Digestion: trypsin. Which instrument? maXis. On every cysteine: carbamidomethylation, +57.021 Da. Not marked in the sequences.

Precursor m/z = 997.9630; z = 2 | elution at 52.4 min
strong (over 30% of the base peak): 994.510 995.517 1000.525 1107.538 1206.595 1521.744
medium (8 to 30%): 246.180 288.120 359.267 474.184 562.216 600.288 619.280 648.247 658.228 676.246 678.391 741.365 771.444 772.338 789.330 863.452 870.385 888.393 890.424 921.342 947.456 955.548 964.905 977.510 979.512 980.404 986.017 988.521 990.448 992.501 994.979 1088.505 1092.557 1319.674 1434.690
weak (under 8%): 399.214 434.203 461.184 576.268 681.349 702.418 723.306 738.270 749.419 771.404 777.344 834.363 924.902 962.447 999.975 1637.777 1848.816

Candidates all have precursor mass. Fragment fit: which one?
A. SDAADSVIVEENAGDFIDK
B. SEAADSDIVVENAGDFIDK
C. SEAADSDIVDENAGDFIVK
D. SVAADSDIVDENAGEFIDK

Select C (SEAADSDIVDENAGDFIVK).

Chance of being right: 0.99
Explained peaks:
1206.595	y(11)
1107.538	y(10)
1521.744	y(14)
863.452	y(8)
789.330	b(8)
676.246	b(7)
288.120	b(3)
870.385	b(9)-H2O
888.393	b(9)
678.391	y(6)
992.501	y(9)
246.180	y(2)
648.247	a(7)
658.228	b(7)-H2O
359.267	y(3)
474.184	b(5)
1434.690	y(13)
1319.674	y(12)
749.419	y(7)
1848.816	b(18)